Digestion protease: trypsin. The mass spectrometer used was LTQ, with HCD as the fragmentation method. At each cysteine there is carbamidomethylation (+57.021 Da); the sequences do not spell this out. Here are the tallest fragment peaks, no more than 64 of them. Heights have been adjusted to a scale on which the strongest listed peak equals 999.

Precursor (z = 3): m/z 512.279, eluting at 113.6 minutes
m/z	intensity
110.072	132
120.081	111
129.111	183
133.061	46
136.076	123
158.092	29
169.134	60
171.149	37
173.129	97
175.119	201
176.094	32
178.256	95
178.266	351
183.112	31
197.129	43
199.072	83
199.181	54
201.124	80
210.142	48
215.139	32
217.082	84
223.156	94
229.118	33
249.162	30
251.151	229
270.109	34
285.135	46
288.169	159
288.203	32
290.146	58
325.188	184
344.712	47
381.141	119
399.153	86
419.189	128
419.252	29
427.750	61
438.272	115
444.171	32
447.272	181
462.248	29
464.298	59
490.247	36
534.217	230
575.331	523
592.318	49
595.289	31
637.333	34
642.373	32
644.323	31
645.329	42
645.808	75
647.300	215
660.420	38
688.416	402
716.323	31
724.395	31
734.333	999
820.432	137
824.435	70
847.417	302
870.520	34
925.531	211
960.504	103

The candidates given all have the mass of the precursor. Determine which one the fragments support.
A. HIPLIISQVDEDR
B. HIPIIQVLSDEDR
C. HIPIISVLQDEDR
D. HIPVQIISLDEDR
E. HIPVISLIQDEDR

Candidate D, HIPVQIISLDEDR.

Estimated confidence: 0.99
Annotation: 110.072: imm H | 158.092: y1-NH3 | 169.134: internal-PV-CO | 173.129: internal-IS-CO | 175.119: y1 | 183.112: internal-IS-H2O | 197.129: internal-PV | 201.124: internal-IS | 223.156: a2 | 229.118: internal-LD | 251.151: b2 | 288.169: b5++ | 290.146: y2 | 325.188: internal-PVQ | 344.712: b6++ | 419.189: y3 | 438.272: internal-IPVQ | 447.272: b4 | 534.217: y4 | 575.331: b5 | 647.300: y5 | 660.420: a6 | 688.416: b6 | 716.323: y6-H2O | 734.333: y6 | 847.417: y7 | 870.520: b8-H2O | 960.504: y8